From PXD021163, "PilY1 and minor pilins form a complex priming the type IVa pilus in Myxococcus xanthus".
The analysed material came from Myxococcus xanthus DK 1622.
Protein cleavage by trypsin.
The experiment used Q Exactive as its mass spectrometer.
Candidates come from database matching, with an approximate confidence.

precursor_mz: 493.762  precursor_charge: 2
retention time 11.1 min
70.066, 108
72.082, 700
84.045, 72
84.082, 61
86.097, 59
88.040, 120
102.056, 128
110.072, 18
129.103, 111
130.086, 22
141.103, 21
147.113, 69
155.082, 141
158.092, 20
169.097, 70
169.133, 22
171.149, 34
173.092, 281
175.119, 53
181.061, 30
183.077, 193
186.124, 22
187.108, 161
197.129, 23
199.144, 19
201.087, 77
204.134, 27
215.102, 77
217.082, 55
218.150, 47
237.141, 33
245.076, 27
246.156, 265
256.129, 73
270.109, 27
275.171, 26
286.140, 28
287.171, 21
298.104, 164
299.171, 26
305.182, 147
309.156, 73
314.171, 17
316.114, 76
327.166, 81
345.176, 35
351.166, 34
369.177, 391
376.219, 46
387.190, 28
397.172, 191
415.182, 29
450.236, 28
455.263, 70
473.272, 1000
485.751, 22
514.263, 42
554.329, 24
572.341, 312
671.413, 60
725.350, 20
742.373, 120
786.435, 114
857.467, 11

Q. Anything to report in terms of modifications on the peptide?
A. No, none to report.

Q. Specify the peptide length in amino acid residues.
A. Peptide length = 10 residues.

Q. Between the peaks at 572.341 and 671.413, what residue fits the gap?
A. The residue mass of valine (V) is 99.068, which matches the gap of 99.072.

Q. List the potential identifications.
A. EADVVPASAK, probability 99%

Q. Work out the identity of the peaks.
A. imm P = 70.07; imm V = 72.08; imm E-H2O = 84.05; imm K-NH3 = 84.08; imm D = 88.04; a(1) = 102.06; y(1)-H2O = 129.10; y(1)-NH3 = 130.09; internal PA-CO = 141.10; y(1) = 147.11; internal PA = 169.10; internal VP-CO = 169.13; internal VV-CO = 171.15; a(2) = 173.09; b(2)-H2O = 183.08; internal DV-CO = 187.11; internal VP = 197.13; internal VV = 199.14; b(2) = 201.09; internal DV = 215.10; y(2) = 218.15; y(5)^2+ = 237.14; internal PAS = 256.13; internal ADV = 286.14; y(3)-H2O = 287.17; b(3)-H2O = 298.10; y(3) = 305.18; internal DVV = 314.17; b(3) = 316.11; internal PASA = 327.17; y(4) = 376.22; a(4) = 387.19; b(4)-H2O = 397.17; b(4) = 415.18; y(5)-H2O = 455.26; y(5) = 473.27; y(6)-H2O = 554.33; y(6) = 572.34; y(7) = 671.41; y(8) = 786.44; y(9) = 857.47

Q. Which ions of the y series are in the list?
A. y1, y2, y3, y4, y5, y6, y7, y8 and y9.

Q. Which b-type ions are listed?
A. b2, b3 and b4.

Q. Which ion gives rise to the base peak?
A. At m/z 473.272: y(5), corresponding to the last 5 residues (PASAK), charge 1+.